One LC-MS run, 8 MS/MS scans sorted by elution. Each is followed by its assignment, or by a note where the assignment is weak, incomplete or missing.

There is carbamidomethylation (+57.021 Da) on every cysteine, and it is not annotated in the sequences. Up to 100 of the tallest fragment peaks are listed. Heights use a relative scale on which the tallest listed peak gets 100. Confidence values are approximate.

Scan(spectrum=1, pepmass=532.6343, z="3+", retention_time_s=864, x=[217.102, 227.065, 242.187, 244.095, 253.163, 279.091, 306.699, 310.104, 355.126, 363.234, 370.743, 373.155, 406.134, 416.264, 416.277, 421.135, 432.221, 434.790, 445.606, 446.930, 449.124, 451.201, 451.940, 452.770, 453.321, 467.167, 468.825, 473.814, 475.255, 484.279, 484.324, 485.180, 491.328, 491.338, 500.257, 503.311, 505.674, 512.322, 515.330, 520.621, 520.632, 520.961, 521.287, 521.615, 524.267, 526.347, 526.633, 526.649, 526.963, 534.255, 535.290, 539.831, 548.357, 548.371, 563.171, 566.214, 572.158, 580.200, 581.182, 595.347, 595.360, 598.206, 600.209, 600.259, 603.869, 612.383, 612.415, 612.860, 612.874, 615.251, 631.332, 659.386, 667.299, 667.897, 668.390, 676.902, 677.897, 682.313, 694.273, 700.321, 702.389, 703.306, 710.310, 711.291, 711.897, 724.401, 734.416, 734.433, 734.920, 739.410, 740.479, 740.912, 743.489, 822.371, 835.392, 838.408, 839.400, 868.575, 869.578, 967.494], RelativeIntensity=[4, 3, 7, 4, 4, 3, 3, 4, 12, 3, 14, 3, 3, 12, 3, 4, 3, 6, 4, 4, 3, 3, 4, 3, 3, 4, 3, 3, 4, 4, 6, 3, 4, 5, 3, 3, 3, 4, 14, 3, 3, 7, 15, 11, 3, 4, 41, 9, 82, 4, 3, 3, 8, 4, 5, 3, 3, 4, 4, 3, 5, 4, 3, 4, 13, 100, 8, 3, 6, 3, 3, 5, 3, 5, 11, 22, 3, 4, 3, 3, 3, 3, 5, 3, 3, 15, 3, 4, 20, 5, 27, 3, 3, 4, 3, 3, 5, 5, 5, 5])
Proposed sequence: QDQENLKKPVLQR, probability 0.99
PTMs: none
Elemental formula: C68H118N22O22
Monoisotopic mass: 1594.8791 Da
Mass error: +1.2 ppm
Backbone bonds with an ion: 10 of 12
Neutral mass: 1594.881 Da
Fragment ions:
y(3)	416.264
y(4)	515.330
y(5)	612.383
y(5)^2	306.699
y(6)	740.479
y(6)^2	370.743
y(7)	868.575
y(7)^2	434.790
y(8)^2	491.328
y(9)^2	548.357
y(10)^2	612.874
y(11)^2	676.902
y(12)^2	734.416
b(2)	244.095
y(5)-NH3	595.360
y(9)-NH3^2	539.831
y(10)-H2O^2	603.869
y(11)-H2O^2	667.897
y(11)-NH3^2	668.390
b(2)-NH3	227.065
b(3)-NH3	355.126
b(5)-NH3	598.206
b(6)-H2O	710.310
b(6)-NH3	711.291
b(7)-H2O	838.408
b(7)-NH3	839.400
b(8)-NH3	967.494
b(12)-H2O^2	702.389
precursor-H2O^3	526.633
precursor-NH3^3	526.963
int(LK)	242.187
int(KKPV)	453.321
int(NLKK)	484.324
y(7) isotope	869.578

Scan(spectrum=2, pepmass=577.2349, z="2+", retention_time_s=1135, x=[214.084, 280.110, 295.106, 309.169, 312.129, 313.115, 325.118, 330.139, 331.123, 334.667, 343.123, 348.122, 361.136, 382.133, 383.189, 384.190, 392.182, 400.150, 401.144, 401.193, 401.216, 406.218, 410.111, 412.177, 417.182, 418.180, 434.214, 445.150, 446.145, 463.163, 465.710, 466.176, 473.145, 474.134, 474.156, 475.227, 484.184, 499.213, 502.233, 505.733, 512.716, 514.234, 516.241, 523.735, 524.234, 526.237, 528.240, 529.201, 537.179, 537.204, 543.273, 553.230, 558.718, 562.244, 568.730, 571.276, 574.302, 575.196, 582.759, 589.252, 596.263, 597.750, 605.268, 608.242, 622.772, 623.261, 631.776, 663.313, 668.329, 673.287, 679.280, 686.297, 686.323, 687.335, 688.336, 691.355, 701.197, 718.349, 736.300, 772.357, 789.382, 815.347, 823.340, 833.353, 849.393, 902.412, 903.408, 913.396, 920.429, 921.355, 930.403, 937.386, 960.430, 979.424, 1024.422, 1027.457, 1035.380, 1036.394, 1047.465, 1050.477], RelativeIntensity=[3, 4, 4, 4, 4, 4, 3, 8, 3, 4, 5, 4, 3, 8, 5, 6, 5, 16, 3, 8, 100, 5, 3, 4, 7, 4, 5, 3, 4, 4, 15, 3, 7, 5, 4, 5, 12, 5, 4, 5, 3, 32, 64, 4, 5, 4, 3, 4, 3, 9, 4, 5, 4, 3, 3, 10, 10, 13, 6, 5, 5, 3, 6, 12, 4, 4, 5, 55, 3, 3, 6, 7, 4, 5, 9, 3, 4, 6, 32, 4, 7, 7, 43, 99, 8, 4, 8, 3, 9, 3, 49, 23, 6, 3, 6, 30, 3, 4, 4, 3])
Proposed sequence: ESNCFDPER, probability 0.99
PTMs: only the fixed ones
Elemental formula: C46H68N14O19S
Monoisotopic mass: 1152.4506 Da
Mass error: +4.0 ppm
Backbone bonds with an ion: 6 of 8
Neutral mass: 1152.455 Da
Fragment ions:
y(3)	401.216
y(4)	516.241
y(5)	663.313
y(6)	823.340
y(6)^2	412.177
y(7)	937.386
y(8)	1024.422
y(8)^2	512.716
b(3)	331.123
y(3)-NH3	384.190
y(4)-NH3	499.213
b(3)-H2O	313.115
b(4)-H2O	473.145
b(4)-NH3	474.134
precursor-NH3^2	568.730
int(NCFD)	537.179
Likely interfering peptide: SGSQMTNKPNYAPPPGAAHHDE (4+), giving y(3) 400.150, y(4) 537.204, y(5) 608.242, y(6) 679.280, y(7) 736.300, y(8) 833.353, y(10) 1027.457

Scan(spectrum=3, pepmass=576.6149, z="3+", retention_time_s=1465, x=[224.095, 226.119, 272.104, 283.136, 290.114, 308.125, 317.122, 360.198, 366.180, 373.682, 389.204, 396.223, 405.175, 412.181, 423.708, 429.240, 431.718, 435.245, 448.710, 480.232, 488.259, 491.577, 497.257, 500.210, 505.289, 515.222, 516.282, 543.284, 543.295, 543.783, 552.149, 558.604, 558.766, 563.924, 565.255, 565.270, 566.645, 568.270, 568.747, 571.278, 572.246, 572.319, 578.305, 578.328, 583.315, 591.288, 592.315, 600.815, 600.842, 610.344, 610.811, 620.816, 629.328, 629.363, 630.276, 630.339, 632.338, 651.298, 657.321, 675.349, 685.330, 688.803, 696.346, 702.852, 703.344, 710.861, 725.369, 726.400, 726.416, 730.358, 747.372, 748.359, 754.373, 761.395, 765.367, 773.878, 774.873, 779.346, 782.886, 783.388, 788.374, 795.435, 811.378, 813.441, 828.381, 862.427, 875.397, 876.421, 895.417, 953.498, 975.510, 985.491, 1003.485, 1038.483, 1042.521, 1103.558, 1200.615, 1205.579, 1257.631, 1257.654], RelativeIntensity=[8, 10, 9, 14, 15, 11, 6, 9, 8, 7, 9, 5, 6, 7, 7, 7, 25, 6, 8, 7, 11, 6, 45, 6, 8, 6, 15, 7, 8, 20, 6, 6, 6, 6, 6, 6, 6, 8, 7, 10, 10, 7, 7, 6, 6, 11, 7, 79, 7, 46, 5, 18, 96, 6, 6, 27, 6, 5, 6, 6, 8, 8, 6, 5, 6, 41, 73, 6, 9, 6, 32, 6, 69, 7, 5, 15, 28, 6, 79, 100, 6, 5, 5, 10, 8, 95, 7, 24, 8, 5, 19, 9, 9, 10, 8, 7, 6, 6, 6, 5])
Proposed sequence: YGSYGPQIHDLHNAR, probability 0.99
PTMs: none
Elemental formula: C76H110N24O23
Monoisotopic mass: 1726.8176 Da
Mass error: +3.1 ppm
Backbone bonds with an ion: 12 of 14
Source protein: TPR repeat containing protein-like protein (B3G4D9)
Neutral mass: 1726.823 Da
Fragment ions:
y(3)	360.198
y(4)	497.257
y(5)	610.344
y(6)	725.369
y(7)	862.427
y(7)^2	431.718
y(8)	975.510
y(8)^2	488.259
y(9)	1103.558
y(10)	1200.615
y(10)^2	600.815
y(11)	1257.654
y(11)^2	629.328
y(12)^2	710.861
y(13)^2	754.373
y(14)^2	782.886
b(3)	308.125
y(4)-NH3	480.232
y(9)-H2O^2	543.284
y(9)-NH3^2	543.783
y(11)-NH3^2	620.816
y(14)-H2O^2	773.878
b(3)-H2O	290.114
int(PQ)	226.119
int(IHD)	366.180
int(GPQI)	396.223
int(SYGP)	405.175
int(PQIHD)	591.288
y(14)^2 isotope	783.388

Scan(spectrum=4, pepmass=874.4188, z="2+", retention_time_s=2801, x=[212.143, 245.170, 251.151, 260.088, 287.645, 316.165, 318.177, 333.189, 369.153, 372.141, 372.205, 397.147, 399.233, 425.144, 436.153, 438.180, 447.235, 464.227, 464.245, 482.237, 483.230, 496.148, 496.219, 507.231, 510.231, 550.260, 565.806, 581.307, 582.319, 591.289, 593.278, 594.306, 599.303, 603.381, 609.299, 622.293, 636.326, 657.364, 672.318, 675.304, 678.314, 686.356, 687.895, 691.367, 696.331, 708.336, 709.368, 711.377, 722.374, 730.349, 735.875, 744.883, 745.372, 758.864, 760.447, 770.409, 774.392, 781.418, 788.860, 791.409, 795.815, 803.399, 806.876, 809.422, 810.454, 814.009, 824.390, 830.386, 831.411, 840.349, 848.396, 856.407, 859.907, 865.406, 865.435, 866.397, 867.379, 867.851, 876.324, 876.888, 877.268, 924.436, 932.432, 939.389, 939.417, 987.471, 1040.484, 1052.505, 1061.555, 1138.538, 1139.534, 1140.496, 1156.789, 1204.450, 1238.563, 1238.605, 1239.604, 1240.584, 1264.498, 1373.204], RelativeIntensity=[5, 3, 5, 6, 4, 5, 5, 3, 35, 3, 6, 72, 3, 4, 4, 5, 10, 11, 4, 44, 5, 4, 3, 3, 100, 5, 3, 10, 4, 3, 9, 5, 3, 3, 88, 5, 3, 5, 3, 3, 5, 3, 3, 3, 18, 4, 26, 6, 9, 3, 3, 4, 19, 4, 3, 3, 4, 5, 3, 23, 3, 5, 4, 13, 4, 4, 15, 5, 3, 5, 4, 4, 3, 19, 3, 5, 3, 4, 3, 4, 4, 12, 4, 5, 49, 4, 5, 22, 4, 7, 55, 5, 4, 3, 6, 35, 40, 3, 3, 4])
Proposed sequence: SGDHIVSIDDVYGGTGR, probability 0.99
PTMs: none
Elemental formula: C73H114N22O28
Monoisotopic mass: 1746.8173 Da
Mass error: +3.3 ppm
Backbone bonds with an ion: 11 of 16
Neutral mass: 1746.823 Da
Fragment ions:
y(3)	333.189
y(5)	447.235
y(7)	709.368
y(8)	824.390
y(9)	939.417
y(10)	1052.505
y(11)	1139.534
y(12)	1238.605
y(14)^2	744.883
b(3)	260.088
b(4)	397.147
b(5)	510.231
b(6)	609.299
b(7)	696.331
b(8)	809.422
b(9)	924.436
b(11)	1138.538
b(14)^2	708.336
y(3)-NH3	316.165
y(4)-H2O	372.205
y(14)-H2O^2	735.875
b(6)-H2O	591.289
b(7)-H2O	678.314
b(8)-H2O	791.409
a(4)	369.153
a(5)	482.237
a(6)	581.307
a(8)	781.418
precursor-H2O^2	865.406
int(HI)	251.151
y(12) isotope	1239.604

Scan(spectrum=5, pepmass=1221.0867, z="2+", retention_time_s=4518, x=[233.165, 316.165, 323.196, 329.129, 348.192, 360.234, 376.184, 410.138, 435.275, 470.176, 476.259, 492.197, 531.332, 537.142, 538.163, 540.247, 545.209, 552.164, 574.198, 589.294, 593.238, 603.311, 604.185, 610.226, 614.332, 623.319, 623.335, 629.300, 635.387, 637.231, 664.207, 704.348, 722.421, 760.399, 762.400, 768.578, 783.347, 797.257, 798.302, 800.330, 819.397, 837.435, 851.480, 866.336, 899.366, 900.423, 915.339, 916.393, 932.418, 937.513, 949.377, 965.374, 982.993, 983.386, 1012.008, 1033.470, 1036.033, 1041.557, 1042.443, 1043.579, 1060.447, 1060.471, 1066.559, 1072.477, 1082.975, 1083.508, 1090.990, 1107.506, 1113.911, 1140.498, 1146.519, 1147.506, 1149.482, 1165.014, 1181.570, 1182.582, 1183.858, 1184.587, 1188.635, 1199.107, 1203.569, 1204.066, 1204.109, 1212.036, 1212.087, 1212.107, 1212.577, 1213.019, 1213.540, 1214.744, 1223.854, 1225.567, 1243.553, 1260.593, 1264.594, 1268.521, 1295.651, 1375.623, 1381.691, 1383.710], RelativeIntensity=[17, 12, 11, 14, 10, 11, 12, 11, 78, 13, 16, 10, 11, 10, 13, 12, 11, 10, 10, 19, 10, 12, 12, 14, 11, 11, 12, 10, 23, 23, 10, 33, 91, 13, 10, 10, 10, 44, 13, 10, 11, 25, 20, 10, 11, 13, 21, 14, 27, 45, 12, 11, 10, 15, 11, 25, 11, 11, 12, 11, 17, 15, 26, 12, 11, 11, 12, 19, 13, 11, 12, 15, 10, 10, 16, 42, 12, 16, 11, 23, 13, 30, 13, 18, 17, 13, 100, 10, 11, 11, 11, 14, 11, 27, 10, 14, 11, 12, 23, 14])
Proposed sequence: FLVDNNNDQSVDESQTSILFR, probability 0.90
PTMs: none
Elemental formula: C104H161N29O39
Monoisotopic mass: 2440.1506 Da
Mass error: +3.4 ppm
Backbone bonds with an ion: 8 of 20
Source protein: Nucleoporin NUP35 (EDS130_LOCUS11382, A0A815G0T9)
Neutral mass: 2440.159 Da
Fragment ions:
y(3)	435.275
y(5)	635.387
y(12)	1381.691
y(19)^2	1090.990
b(3)	360.234
b(5)	589.294
b(8)	932.418
b(9)	1060.471
b(10)	1147.506
y(4)-NH3	531.332
b(9)-H2O	1042.443
a(2)	233.165
precursor-H2O^2	1212.087
precursor-NH3^2	1212.577

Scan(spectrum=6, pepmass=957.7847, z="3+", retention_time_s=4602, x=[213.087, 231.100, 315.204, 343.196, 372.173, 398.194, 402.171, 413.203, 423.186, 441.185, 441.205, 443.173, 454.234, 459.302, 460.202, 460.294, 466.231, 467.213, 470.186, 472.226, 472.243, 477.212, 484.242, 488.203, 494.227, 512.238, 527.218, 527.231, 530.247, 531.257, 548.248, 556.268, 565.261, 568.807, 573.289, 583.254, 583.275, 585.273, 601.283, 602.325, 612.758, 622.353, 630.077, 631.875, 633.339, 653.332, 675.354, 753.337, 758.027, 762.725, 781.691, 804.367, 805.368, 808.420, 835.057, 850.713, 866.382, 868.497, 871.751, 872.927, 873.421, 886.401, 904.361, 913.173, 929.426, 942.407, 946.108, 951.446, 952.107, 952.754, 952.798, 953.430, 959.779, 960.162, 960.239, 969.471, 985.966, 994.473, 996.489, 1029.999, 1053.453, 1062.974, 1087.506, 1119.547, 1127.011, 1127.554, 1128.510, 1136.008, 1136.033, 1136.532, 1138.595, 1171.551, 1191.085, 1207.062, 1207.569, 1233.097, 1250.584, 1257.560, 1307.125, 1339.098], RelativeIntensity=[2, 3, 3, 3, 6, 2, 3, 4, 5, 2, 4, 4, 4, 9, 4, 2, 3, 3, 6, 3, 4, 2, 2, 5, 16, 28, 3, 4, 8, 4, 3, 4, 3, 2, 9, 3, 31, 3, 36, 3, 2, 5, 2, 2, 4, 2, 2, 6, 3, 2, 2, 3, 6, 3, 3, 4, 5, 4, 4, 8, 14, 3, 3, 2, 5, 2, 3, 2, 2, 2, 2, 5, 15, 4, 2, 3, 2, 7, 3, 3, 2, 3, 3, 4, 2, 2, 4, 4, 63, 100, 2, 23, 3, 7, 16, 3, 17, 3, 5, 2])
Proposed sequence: EELSAAPDAGWPDCFNSGVFVYKPSK, probability 0.60 or EEISAAPDAGWPDCFNSGVFVYKPSK, probability 0.30
These differ only by I and L, which have the same mass.
Neutral mass: 2870.332 Da
Fragment ions, assuming the first:
y(4)	459.302
y(5)	622.353
y(7)	868.497
y(15)^2	872.927
y(17)^2	994.473
y(18)^2	1029.999
y(19)^2	1087.506
y(20)^2	1136.033
y(21)^2	1171.551
y(22)^2	1207.062
y(23)^2	1250.584
y(24)^2	1307.125
y(24)^3	871.751
b(3)	372.173
b(5)	530.247
b(6)	601.283
y(17)-NH3^2	985.966
y(20)-H2O^2	1127.011
b(4)-H2O	441.205
b(5)-H2O	512.238
b(6)-H2O	583.275
b(9)-H2O	866.382
a(2)	231.100
a(6)	573.289
precursor-NH3^3	952.107
int(PD)	213.087
int(LSAA)	343.196
y(20)^2 isotope	1136.532
y(22)^2 isotope	1207.569

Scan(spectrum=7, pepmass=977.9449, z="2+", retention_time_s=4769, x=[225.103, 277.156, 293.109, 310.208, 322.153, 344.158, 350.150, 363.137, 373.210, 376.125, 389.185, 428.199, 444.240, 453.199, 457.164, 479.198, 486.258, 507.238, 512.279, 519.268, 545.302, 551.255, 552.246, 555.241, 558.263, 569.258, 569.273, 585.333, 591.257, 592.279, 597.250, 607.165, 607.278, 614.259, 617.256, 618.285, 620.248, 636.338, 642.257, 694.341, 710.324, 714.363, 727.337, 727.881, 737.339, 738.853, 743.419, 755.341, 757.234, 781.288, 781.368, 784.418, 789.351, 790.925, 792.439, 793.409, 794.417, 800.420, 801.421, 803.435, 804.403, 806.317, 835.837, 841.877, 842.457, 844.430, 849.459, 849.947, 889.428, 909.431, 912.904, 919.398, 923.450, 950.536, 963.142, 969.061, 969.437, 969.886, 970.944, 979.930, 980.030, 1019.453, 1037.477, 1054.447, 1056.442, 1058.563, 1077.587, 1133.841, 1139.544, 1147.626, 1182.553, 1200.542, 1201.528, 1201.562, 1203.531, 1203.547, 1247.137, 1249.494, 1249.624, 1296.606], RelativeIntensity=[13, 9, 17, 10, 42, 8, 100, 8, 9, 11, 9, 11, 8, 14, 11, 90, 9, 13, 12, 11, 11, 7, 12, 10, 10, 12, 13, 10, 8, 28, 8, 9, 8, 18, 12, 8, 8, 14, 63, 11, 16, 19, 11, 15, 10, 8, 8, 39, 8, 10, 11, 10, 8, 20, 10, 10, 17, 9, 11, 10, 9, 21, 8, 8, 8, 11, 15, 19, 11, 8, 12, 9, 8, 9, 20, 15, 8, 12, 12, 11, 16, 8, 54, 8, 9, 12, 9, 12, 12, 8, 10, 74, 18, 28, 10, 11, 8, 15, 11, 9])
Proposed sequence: YWEYIYEDSM[Oxidation]DLIAK, probability 0.99
PTMs: oxidation on M10
Elemental formula: C91H127N17O29S
Monoisotopic mass: 1953.8706 Da
Mass error: +2.4 ppm
Backbone bonds with an ion: 7 of 14
Neutral mass: 1953.875 Da
Fragment ions:
y(7)	793.409
y(9)	1037.477
y(10)	1200.542
y(12)^2	738.853
b(2)	350.150
b(3)	479.198
b(4)	642.257
b(5)	755.341
b(9)	1249.494
y(9)-H2O	1019.453
y(10)-H2O	1182.553
y(11)-CH4SO	1249.624
y(11)-NH3	1296.606
b(5)-H2O	737.339
a(2)	322.153
a(4)	614.259
precursor-NH3^2	969.437
int(EYIY)	569.258
int(WEYI)	592.279

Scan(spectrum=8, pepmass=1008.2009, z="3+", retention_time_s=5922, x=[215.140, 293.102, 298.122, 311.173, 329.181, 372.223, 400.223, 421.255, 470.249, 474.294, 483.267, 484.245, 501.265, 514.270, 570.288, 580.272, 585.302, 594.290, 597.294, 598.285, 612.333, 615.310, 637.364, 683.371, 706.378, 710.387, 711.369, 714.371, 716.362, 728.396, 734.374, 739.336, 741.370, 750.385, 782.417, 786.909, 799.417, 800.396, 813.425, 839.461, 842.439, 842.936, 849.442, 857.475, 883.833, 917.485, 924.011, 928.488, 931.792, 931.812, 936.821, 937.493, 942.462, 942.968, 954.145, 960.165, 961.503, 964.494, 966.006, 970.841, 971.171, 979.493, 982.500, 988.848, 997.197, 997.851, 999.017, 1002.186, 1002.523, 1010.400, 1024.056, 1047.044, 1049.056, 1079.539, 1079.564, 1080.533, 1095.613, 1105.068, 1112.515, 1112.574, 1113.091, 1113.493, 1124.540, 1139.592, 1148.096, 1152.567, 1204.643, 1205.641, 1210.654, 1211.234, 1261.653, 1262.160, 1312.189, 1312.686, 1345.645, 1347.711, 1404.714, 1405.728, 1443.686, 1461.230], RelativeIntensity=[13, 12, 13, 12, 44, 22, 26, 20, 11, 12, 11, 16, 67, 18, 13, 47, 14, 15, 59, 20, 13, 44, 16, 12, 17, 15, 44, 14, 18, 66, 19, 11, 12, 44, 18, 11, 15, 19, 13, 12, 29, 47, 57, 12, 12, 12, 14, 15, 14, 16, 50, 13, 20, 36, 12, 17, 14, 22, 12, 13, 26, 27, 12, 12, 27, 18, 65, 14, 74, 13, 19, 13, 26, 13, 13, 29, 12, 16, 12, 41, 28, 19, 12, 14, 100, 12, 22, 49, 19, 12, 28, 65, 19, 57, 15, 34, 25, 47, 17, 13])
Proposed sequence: LTNATNIAQVLAELKEYATEVDVDFVR, probability 0.99
PTMs: none
Elemental formula: C134H216N34O45
Monoisotopic mass: 3021.5659 Da
Mass error: +5.0 ppm
Backbone bonds with an ion: 14 of 26
Neutral mass: 3021.581 Da
Fragment ions:
y(3)	421.255
y(6)	750.385
y(7)	849.442
y(9)	1079.539
y(14)^2	842.439
y(16)^2	942.462
y(17)^2	999.017
y(19)^2	1112.574
y(20)^2	1148.096
y(21)^2	1204.643
y(22)^2	1261.653
y(23)^2	1312.189
y(24)^2	1347.711
y(25)^2	1404.714
y(25)^3	936.821
b(2)	215.140
b(3)	329.181
b(4)	400.223
b(5)	501.265
b(6)	615.310
b(7)	728.396
b(8)	799.417
y(20)-NH3^2	1139.592
b(3)-H2O	311.173
b(5)-NH3	484.245
b(6)-H2O	597.294
b(6)-NH3	598.285
b(7)-H2O	710.387
b(7)-NH3	711.369
b(8)-NH3	782.417
b(17)-NH3^2	928.488
a(4)	372.223
precursor-H2O^3	1002.186
precursor-NH3^3	1002.523
y(14)^2 isotope	842.936
y(16)^2 isotope	942.968
y(22)^2 isotope	1262.160
y(23)^2 isotope	1312.686

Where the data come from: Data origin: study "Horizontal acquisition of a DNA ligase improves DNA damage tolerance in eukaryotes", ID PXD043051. Sample organism: Adineta vaga. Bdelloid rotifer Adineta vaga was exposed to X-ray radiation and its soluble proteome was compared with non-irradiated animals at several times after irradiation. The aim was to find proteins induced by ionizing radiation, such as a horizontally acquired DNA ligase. Recorded for this sample: material: whole animal soluble protein extract. The digest was prepared with trypsin. Instrument used: timsTOF Pro.